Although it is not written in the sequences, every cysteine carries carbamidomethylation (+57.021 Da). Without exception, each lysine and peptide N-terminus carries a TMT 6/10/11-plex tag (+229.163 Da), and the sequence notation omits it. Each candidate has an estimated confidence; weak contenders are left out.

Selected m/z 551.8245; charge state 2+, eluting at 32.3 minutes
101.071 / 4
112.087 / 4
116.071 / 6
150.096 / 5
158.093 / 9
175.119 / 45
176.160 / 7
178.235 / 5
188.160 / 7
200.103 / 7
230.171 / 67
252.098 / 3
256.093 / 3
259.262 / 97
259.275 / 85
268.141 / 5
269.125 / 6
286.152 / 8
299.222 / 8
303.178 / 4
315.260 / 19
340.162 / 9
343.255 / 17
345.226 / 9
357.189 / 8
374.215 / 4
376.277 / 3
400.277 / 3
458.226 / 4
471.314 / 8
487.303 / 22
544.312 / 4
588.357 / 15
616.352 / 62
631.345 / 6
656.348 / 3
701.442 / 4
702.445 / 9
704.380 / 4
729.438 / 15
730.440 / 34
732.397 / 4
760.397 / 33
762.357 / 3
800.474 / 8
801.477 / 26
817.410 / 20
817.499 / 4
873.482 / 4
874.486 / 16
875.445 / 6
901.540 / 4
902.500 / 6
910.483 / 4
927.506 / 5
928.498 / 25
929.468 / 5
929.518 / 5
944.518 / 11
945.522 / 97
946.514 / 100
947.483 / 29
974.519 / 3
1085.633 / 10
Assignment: IGSEIAQR
How sure: confident
PTMs: only the fixed ones
Monoisotopic mass: 1101.6345 Da
Backbone bonds with an ion: 6 of 7
Source protein: D-3-phosphoglycerate dehydrogenase (serA, P35136)
Protein positions: 149-156
Organism: Bacillus subtilis
Explained peaks: 101.071: Imm-Q | 112.087: Imm-R-NH3 | 158.093: y1-NH3 | 175.119: y1 | 230.171: cleaved tag | 286.152: y2-NH3 | 303.178: y2 | 315.260: a1 | 343.255: b1 | 357.189: y3-NH3 | 374.215: y3 | 400.277: b2 | 588.357: a4 | 616.352: b4 | 701.442: a5 | 729.438: b5 | 760.397: y7 | 800.474: b6
Apparently also in the isolation window: LQCEGLR [z=2] - 345.226: y3 | 471.314: b2 | 631.345: b3 | 762.357: y6 | 817.410: b5

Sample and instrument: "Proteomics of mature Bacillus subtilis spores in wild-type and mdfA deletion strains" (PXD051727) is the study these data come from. Source organism: Bacillus subtilis PY79. Recorded for this sample: strain: PY79; material: mature spores; extract: high pH reversed-phase peptide fraction; fraction: 3. Peptides were generated by digestion with trypsin. The instrument used was Orbitrap Fusion.